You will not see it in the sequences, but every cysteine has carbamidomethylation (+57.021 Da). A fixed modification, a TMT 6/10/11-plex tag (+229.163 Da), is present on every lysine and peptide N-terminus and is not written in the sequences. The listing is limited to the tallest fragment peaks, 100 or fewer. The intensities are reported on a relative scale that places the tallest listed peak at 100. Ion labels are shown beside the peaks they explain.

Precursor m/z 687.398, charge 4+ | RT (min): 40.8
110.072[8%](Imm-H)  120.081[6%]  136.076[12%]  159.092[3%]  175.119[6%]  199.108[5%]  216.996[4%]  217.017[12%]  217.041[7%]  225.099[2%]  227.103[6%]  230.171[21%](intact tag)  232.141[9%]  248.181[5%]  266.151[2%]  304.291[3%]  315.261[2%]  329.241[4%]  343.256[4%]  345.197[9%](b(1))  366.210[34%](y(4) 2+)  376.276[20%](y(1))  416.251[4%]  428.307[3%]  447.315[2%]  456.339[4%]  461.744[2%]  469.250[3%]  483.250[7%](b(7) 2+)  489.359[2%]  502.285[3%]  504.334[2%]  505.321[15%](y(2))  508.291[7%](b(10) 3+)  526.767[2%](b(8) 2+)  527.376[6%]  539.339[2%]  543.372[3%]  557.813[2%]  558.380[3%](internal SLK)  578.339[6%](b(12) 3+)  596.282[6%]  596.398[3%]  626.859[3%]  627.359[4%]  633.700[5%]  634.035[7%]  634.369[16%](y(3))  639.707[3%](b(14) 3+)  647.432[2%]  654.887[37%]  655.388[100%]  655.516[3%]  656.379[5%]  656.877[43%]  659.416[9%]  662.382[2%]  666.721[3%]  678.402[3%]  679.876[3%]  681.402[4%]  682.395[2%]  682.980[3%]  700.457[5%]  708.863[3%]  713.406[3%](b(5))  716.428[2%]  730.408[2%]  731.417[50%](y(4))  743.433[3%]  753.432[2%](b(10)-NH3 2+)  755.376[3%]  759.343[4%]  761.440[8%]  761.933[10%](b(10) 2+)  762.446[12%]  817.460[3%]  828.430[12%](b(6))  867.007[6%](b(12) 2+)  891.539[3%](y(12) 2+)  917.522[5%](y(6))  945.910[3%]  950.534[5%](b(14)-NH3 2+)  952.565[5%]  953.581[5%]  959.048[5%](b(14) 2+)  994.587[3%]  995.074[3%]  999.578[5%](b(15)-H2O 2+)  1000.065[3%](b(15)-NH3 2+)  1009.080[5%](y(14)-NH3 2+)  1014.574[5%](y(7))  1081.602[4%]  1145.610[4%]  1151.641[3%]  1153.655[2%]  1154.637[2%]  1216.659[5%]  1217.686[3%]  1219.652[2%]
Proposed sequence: DPLSAN[Deamidated]HSLKPLPSVPEEK
Probability: 95%
Not ruled out: -
PTMs: deamidation on N6
Elemental formula: C115[13C]12H207N26[15N]3O37
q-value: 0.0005
Protein match: Serine/threonine-protein kinase PAK 2 (Pak2, Q64303)
Organism: Rattus norvegicus
Neutral mass: 2745.563 Da

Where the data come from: Species sampled: Rattus norvegicus. Experimental condition: material: adenohypophysis; multiplexed conditions: negative control and GnRH (gonadorelin) treated. The protein sample was treated with trypsin for digestion. Instrument = Q Exactive HF; fragmentation = HCD.